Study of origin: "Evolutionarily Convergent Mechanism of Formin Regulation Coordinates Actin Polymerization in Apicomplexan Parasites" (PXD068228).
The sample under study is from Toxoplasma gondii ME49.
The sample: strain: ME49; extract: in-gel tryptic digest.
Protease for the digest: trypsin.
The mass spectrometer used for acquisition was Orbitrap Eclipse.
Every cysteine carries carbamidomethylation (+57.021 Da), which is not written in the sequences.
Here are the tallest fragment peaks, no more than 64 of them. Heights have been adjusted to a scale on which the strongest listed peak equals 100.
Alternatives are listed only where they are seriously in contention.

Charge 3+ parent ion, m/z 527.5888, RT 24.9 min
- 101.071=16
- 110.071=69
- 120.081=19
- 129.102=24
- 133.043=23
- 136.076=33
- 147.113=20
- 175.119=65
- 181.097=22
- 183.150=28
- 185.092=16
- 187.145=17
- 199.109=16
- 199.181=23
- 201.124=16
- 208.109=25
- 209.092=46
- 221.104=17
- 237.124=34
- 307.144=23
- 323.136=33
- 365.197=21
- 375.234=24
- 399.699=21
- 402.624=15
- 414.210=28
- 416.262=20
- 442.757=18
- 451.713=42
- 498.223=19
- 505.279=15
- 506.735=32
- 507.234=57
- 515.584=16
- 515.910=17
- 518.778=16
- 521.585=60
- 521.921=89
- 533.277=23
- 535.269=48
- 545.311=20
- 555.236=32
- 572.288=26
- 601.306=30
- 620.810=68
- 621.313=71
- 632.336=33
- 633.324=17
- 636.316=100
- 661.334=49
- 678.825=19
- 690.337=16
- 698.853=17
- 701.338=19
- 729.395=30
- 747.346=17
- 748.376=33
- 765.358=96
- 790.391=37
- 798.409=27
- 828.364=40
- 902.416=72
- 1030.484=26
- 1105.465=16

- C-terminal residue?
  R = arginine.

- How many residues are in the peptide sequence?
  Length: 13 residues.

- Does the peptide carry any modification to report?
  Nope.

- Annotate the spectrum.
  175.119 [y1 +R]; 375.234 [y3 +TV]; 535.269 [y4 +C]; 636.316 [y5 +T]; 765.358 [y6 +E]; 902.416 [y7 +H]; 451.713 [y7^2+]; 1030.484 [y8 +Q]; 572.288 [y9^2+ +L]; 620.810 [y10^2+ +P]; 414.210 [y10^3+]; 747.346 [y6-18]; 506.735 [y8-18^2+]; 507.234 [y8-17^2+]; 208.109 [b2-18]; 209.092 [b2-17]; 323.136 [b3-18]; 533.277 [b5-18]; 661.334 [b6-18]; 399.699 [b7-18^2+]; 101.071 [a1]; 521.585 [parent-18^3+]; 521.921 [parent-17^3+]; 201.124 [int(TV)]; 110.071 [imm. H]; 133.043 [imm. C(cam)]; 621.313 [y10^2+ isotope]

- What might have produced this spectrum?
  QPDPLQHETCTVR [high, 99%]